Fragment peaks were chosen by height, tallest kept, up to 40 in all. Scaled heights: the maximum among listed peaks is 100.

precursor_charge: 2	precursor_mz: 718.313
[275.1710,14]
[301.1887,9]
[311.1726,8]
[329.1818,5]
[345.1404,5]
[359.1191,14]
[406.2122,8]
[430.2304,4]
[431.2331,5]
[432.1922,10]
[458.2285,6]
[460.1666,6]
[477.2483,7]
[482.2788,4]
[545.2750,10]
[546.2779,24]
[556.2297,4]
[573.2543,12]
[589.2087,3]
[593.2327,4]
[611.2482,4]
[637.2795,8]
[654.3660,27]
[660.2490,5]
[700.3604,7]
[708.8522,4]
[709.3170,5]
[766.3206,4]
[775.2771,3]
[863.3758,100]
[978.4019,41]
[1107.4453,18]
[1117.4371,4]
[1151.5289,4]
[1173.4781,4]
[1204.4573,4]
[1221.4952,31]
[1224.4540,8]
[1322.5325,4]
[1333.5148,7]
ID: LTNEDPEC(+57.02)AMAGK
How sure: 99%
Molecular formula: C57H94N16O23S2
Intensity explained: 75%
Protein: SCP2 domain-containing protein (MXAN_3475, Q1D6Q2)
Protein's organism: Myxococcus xanthus
Observed mass: 1434.611 Da
Order not fixed by the main ion series: A11-K13
Matched peaks: 863.3758 = y8 | 978.4019 = y9 | 1221.4952 = y11 | 1107.4453 = y10 | 359.1191 = internal-NED | 275.1710 = y3 | 573.2543 = b5 | 432.1922 = y8^2 | 301.1887 = a3 | 406.2122 = y4 | 311.1726 = b3-H2O | 637.2795 = y6 | 477.2483 = y5 | 460.1666 = internal-TNED | 458.2285 = b4 | 660.2490 = internal-PEC(+57.02)AMA | 329.1818 = b3 | 345.1404 = internal-TNE | 709.3170 = precursor-H2O^2 | 1322.5325 = y12 | 611.2482 = y11^2 | 766.3206 = y7 | 556.2297 = b5-NH3 | 430.2304 = a4 | 1204.4573 = y11-NH3 | 589.2087 = internal-PEC(+57.02)AM

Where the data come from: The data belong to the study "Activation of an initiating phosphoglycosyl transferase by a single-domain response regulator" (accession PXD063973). Organism(s): Myxococcus xanthus DK 1622. The sample: strain: DK1622 background; material: cells. Proteolysis: trypsin. MS/MS on Orbitrap Exploris 480, fragmentation by HCD.